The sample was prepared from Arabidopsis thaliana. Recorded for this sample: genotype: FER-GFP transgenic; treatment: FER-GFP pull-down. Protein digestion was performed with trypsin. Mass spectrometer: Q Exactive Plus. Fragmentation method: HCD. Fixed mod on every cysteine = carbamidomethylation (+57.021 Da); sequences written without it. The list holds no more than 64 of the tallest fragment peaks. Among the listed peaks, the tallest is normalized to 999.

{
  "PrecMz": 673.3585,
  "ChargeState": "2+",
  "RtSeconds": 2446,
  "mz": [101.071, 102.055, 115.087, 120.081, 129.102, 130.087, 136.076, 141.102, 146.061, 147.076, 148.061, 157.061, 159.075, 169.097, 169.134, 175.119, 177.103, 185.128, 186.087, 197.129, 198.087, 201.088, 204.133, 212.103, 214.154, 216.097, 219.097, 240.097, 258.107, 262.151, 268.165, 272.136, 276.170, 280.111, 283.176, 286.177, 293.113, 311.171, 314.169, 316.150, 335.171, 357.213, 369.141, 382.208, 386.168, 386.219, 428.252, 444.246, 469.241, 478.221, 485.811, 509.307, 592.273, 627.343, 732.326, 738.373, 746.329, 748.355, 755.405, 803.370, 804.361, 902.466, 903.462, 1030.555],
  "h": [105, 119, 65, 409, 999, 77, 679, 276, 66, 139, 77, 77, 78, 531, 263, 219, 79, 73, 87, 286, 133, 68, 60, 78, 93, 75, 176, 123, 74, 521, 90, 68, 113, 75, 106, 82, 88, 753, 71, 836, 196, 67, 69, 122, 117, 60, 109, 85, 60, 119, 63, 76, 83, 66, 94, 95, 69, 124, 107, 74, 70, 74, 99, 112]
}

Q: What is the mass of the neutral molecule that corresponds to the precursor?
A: Multiplying (m/z − 1.00728) by 2 gives a neutral mass of 1344.702 Da.

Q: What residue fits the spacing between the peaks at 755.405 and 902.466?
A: A difference of 147.061 is observed; it matches phenylalanine (F), residue mass 147.068.

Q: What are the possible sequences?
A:
- KLQQEQFKPAE (99%)

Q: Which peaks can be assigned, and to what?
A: {"y3": 316.150, "immonium F": 120.081, "y2": 219.097, "immonium E": 102.055, "b8": 1030.555, "b6": 755.405, "immonium Q": 101.071, "b6-NH3": 738.373, "y4": 444.246, "y1": 148.061, "b7": 902.466, "y2-H2O": 201.088, "b5": 627.343}